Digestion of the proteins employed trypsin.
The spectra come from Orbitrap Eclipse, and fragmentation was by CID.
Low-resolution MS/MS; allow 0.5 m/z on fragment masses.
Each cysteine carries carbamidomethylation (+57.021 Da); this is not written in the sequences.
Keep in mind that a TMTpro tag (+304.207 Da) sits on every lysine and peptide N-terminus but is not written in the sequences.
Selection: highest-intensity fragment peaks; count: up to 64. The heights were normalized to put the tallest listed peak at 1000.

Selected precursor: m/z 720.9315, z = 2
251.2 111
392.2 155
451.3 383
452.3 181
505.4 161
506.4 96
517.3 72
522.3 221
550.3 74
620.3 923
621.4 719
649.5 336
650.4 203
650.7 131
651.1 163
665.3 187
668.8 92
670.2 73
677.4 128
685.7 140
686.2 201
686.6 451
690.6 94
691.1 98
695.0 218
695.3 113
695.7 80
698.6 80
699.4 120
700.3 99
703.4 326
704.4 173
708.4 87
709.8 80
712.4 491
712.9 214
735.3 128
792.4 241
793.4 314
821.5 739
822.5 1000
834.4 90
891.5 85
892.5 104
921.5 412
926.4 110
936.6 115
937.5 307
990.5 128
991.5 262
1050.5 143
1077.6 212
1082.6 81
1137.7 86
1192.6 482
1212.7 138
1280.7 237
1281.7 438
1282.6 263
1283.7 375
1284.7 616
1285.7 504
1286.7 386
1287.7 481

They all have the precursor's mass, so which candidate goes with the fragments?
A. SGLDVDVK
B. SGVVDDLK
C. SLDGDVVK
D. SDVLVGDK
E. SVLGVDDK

C; SLDGDVVK.

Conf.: 0.99
Peak identities: 451.3 = y1 | 550.3 = y2 | 649.5 = y3 | 821.5 = y5 | 936.6 = y6 | 392.2 = b1 | 505.4 = b2 | 620.3 = b3 | 677.4 = b4 | 792.4 = b5 | 891.5 = b6 | 990.5 = b7